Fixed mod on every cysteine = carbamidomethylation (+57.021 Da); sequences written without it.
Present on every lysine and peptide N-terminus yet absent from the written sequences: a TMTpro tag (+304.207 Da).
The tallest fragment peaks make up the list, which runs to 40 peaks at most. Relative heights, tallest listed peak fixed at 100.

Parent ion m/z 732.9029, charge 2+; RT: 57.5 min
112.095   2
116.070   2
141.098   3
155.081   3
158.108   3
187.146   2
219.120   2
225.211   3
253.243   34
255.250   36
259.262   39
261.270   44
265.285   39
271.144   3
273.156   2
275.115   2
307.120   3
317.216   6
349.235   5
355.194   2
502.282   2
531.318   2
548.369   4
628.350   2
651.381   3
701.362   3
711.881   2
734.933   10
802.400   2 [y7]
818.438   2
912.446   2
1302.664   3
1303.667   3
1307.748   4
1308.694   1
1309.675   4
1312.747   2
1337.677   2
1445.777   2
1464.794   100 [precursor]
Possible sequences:
1. TLSGPEQSSVR, about even

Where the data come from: Sample source (organism): Cricetulus griseus. Sample conditions: run type: fraction series; strain: CHO-K1 GS; material: cells; extract: tryptic peptides, high pH reversed-phase fraction; fraction: fraction 2. enzyme=trypsin. Instrument used: timsTOF Pro.